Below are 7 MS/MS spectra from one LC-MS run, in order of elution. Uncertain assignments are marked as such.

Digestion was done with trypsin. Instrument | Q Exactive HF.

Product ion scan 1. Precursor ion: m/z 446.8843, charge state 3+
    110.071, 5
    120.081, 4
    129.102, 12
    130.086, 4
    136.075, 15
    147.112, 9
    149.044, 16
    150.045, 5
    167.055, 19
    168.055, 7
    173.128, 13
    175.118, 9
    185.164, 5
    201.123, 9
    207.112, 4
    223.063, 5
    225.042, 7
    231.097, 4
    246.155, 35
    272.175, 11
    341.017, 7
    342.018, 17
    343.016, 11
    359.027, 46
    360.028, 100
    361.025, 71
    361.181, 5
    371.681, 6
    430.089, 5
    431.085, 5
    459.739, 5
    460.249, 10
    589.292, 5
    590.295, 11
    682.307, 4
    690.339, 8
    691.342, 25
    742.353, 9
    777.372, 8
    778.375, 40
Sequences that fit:
* YADAPAMHVAHR 60%
Marked peaks: 136.075 immonium Y, 175.118 y1, 110.071 immonium H, 459.739 y8(2+), 207.112 a2
Likely also present: ISTEVDAR (2+, m/z 445.73): 201.123 b2, 246.155 y2, 361.181 y3, 460.249 y4, 589.292 y5, 690.339 y6, 777.372 y7

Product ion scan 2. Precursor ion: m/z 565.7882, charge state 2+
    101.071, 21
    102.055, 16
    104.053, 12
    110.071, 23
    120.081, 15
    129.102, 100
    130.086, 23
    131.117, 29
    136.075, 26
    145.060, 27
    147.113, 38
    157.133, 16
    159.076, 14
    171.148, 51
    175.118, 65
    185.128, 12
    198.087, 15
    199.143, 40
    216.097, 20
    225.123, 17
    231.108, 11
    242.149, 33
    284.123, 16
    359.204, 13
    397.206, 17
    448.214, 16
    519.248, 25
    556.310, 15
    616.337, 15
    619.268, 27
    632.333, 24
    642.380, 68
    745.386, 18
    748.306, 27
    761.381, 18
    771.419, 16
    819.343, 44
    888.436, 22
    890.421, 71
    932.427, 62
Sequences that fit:
* SGSQEPADIVK 90%
Mods: none
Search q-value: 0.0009
Marked peaks: 129.102 y1-18, 642.380 y6, 147.113 y1, 145.060 b2, 130.086 y1-17, 101.071 immonium Q, 102.055 immonium E, 771.419 y7

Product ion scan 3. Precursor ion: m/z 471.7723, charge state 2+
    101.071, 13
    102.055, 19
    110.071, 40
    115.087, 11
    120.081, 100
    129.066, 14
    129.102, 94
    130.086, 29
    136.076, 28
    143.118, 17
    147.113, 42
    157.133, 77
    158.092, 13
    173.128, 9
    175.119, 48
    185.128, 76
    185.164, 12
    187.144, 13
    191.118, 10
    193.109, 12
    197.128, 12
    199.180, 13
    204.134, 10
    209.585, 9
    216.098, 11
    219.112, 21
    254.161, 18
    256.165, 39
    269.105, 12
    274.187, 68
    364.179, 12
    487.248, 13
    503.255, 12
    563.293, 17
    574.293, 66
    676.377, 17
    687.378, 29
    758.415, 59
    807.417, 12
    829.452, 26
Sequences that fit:
* LAAIANDVR 99%
Mods: none
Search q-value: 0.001
Marked peaks: 157.133 a2, 185.128 b2, 274.187 y2, 574.293 y5, 758.415 y7, 175.119 y1, 256.165 b3, 687.378 y6, 829.452 y8, 158.092 y1-17, 503.255 y4

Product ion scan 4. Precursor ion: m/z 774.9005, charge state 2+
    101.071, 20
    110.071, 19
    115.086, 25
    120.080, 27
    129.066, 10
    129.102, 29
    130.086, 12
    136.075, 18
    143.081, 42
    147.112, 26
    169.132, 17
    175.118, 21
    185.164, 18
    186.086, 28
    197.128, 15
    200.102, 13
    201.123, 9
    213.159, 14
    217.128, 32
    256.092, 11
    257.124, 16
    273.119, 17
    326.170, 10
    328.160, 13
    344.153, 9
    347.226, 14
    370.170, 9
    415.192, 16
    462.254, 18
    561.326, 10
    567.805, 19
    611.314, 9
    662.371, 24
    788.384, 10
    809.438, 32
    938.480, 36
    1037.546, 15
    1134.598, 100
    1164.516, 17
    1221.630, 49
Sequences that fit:
* AAGQSPLDYTVEGLK 99%
Mods: none
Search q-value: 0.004
Marked peaks: 1134.598 y10, 1221.630 y11, 143.081 b2, 809.438 y7, 129.102 y1-18, 186.086 int(GQ), 147.112 y1, 115.086 a2, 101.071 immonium Q, 567.805 y10(2+), 136.075 immonium Y, 273.119 int(GQS), 415.192 b5, 257.124 int(AGQ), 1037.546 y9, 328.160 b4, 200.102 b3, 130.086 y1-17, 129.066 int(AG), 326.170 int(PLD), 344.153 int(AGQS), 611.314 y11(2+), 370.170 int(GQSP), 201.123 int(TV)

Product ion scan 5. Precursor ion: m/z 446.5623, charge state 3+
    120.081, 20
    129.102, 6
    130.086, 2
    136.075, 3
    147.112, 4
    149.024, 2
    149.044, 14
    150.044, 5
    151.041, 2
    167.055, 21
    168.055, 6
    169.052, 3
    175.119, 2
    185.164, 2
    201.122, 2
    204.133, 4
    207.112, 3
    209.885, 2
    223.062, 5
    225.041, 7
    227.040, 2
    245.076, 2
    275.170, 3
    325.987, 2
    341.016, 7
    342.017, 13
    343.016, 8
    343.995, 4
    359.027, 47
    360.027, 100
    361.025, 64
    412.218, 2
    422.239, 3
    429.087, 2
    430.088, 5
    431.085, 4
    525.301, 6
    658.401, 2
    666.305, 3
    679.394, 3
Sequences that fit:
* KPADLFDEFAGK 90%
Mods: none
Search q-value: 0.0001
Marked peaks: 120.081 immonium F, 129.102 y1-18, 525.301 b5, 147.112 y1, 204.133 y2, 275.170 y3, 666.305 y6, 422.239 y4, 130.086 y1-17, 412.218 b4

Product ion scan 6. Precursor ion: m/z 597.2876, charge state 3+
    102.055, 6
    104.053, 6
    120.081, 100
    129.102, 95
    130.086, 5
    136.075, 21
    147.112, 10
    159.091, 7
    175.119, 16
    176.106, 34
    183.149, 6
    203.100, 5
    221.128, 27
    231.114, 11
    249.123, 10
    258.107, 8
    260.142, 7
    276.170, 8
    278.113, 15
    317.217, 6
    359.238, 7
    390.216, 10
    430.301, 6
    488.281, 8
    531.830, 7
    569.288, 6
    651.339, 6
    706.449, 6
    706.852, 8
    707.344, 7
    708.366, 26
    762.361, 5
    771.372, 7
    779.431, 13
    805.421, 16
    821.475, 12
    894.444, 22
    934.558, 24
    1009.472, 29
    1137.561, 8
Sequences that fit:
* FTEGAFKDWGYELAR 99%
Mods: none
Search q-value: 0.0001
Marked peaks: 120.081 immonium F, 1009.472 y8, 221.128 a2, 708.366 y6, 894.444 y7, 136.075 immonium Y, 175.119 y1, 231.114 b2-18, 249.123 b2, 276.170 int(FK), 706.852 y12(2+), 258.107 int(EGA), 1137.561 y9, 488.281 y4, 359.238 y3, 771.372 y13(2+), 159.091 immonium W, 569.288 y9(2+), 651.339 y5, 102.055 immonium E, 762.361 y13-18(2+)
Likely also present: MKLDYILGLK (2+, m/z 597.35): 147.112 y1, 260.142 b2, 317.217 y3, 430.301 y4, 706.449 y6, 821.475 y7, 934.558 y8

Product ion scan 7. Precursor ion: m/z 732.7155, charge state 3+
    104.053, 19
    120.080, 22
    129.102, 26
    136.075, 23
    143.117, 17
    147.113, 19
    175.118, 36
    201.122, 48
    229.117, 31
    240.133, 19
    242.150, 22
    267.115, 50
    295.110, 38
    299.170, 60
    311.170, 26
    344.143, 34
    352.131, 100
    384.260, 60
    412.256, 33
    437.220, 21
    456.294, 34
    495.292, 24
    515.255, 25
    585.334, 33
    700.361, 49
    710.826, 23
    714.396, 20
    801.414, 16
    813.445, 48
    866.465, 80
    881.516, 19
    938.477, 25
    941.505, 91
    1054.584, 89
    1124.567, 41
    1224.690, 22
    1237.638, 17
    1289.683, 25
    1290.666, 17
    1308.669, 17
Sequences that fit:
* MYGLPAAAIAIWHSAKPENR 99%
Mods: none
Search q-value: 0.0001
Marked peaks: 352.131 b3, 866.465 y16(2+), 267.115 a2, 295.110 b2, 175.118 y1, 311.170 int(PAAA), 515.255 y4, 938.477 y8, 495.292 int(PAAAIA), 136.075 immonium Y, 104.053 immonium M, 240.133 int(PAA), 1237.638 y10, 1290.666 y11-18, 1308.669 y11, 801.414 y7
Likely also present: AGIGIIQIDEPALR (2+, m/z 733.42): 242.150 b3, 299.170 b4, 412.256 b5, 456.294 y4, 585.334 y5, 700.361 y6, 813.445 y7, 941.505 y8, 1054.584 y9, 1224.690 y11